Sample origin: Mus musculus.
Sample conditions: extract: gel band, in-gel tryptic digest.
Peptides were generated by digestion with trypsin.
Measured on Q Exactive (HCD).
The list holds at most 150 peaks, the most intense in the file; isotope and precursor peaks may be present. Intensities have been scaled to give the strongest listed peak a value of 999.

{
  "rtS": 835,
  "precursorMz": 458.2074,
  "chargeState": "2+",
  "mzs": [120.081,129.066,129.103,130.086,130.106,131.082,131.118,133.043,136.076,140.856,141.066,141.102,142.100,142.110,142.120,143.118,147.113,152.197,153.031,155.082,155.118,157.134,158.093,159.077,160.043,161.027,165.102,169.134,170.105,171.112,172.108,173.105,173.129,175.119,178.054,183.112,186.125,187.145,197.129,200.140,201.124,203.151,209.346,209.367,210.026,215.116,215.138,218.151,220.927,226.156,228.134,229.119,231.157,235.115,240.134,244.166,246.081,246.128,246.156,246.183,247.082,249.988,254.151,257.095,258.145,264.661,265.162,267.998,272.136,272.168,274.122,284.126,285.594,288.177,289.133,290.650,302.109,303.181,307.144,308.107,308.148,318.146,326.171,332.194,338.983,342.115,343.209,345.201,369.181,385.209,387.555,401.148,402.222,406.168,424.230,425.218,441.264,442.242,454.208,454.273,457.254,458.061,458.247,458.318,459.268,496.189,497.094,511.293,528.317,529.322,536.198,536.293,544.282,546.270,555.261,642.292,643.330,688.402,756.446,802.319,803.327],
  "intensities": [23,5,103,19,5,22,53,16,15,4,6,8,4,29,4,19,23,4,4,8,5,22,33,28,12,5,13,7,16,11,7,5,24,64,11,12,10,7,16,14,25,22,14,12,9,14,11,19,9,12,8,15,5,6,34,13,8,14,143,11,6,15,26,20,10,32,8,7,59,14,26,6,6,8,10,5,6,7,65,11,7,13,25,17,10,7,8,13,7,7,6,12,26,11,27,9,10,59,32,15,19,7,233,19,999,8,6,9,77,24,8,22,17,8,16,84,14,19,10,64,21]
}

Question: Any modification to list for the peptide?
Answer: Yes. The peptide carries the following: carbamidomethylation on C2 and carbamidomethylation on C6.

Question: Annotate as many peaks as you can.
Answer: 147.113 (y1 +K), 307.144 (y2 +C[+57.0215]), 454.208 (y3 +F), 555.261 (y4 +T), 642.292 (y5 +S), 802.319 (y6 +C[+57.0215]), 274.122 (b2 +LC[+57.0215]), 129.103 (y1-H2O), 130.086 (y1-NH3), 289.133 (y2-H2O), 246.128 (a2), 120.081 (imm. F), 133.043 (imm. C(cam)), 130.106 (y1-H2O isotope), 308.148 (y2 isotope), 803.327 (y6 isotope)

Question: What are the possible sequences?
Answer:
  LC[+57.0215]STFC[+57.0215]K: 99%

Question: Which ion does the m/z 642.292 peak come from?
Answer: You are looking at y5 at m/z 642.292, which corresponds to the last 5 residues (STFCK), charge 1+.

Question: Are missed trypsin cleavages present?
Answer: It has none.

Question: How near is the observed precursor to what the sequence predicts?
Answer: Calculated m/z: 458.2068; error: +1.3 ppm.